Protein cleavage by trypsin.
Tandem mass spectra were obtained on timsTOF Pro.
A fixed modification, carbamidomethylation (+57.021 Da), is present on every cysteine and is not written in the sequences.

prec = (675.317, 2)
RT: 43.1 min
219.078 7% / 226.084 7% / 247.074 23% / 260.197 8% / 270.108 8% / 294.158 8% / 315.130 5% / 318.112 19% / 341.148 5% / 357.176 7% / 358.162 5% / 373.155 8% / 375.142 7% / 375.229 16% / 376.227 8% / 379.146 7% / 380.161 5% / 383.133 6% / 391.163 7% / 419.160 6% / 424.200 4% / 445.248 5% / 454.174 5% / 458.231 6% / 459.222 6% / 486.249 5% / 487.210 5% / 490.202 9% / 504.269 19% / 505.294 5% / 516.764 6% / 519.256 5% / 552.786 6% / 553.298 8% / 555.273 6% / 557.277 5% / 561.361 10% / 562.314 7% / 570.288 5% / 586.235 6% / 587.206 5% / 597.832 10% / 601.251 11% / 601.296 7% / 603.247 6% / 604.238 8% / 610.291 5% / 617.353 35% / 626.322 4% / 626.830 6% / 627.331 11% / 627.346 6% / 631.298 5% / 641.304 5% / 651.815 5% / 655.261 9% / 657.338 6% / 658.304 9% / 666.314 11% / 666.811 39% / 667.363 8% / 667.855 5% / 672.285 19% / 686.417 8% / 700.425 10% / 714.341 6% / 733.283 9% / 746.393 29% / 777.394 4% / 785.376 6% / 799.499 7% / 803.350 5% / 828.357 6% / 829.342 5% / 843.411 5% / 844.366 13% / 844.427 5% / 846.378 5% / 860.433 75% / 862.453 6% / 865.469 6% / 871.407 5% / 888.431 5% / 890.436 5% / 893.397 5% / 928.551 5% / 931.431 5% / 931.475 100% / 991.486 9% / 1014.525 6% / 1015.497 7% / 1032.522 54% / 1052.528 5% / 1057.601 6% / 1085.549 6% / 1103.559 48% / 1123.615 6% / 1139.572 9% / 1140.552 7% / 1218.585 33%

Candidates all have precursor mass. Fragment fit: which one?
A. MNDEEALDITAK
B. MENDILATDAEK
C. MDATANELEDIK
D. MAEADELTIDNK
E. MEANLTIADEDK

Answer: C (MDATANELEDIK).

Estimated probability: 0.99
Labelled peaks: 219.078 is a2, 247.074 is b2, 260.197 is y2, 315.130 is int ANE, 318.112 is b3, 357.176 is int NEL, 358.162 is int LED, 375.229 is y3, 391.163 is a4, 419.160 is b4, 490.202 is b5, 504.269 is y4, 516.764 is y9++, 586.235 is b6-H2O, 587.206 is b6-NH3, 604.238 is b6, 617.353 is y5, 666.314 is p-H2O++, 666.811 is p-NH3++, 733.283 is b7, 746.393 is y6, 828.357 is b8-H2O, 829.342 is b8-NH3, 843.411 is y7-NH3, 846.378 is b8, 860.433 is y7, 931.475 is y8, 1014.525 is y9-H2O, 1015.497 is y9-NH3, 1032.522 is y9, 1085.549 is y10-H2O, 1103.559 is y10, 1218.585 is y11